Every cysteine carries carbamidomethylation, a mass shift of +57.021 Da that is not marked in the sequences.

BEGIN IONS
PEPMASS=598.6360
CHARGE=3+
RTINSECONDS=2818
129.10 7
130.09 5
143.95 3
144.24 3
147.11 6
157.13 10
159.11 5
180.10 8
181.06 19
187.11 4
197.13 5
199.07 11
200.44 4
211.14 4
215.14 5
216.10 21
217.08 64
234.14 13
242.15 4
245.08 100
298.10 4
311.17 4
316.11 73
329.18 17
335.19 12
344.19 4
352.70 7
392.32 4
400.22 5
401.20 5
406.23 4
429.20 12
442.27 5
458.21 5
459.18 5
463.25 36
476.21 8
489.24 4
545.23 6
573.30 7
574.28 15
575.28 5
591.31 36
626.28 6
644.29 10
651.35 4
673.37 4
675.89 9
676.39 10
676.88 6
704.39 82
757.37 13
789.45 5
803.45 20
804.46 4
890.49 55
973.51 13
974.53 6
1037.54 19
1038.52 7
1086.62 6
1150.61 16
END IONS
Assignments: y1 (147.11) | y2 (234.14) | y3 (335.19) | y4 (406.23) | y5 (463.25) | y6 (591.31) | y7 (704.39) | y7^2+ (352.70) | y8 (803.45) | y9 (890.49) | y10 (1037.54) | y11 (1150.61) | b2 (245.08) | b3 (316.11) | b4 (429.20) | b6 (644.29) | b7 (757.37) | y1-H2O (129.10) | y1-NH3 (130.09) | y6-H2O (573.30) | y6-NH3 (574.28) | y7-NH3^2+ (344.19) | y11-CH4SO (1086.62) | b3-H2O (298.10) | b6-H2O (626.28) | a2 (217.08) | a4 (401.20) | internal SV-CO (159.11) | internal SV (187.11) | internal SQ (216.10) | internal QL (242.15) | internal ISQ-H2O (311.17) | internal ISQ (329.18) | internal AISQ (400.22) | internal SQLM(ox) (476.21)
Peptide: N(deam)EAISQLM(ox)SVIQGATSK (confidence 98%)
Modifications: deamidation on N1 and oxidation on M8 | Calculated monoisotopic mass: 1792.8877 Da | Error: -0.8 ppm | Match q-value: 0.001 | Neutral mass: 1792.886 Da

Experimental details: Cleaved with trypsin. Instrument: Orbitrap Exploris 480; fragmentation: HCD.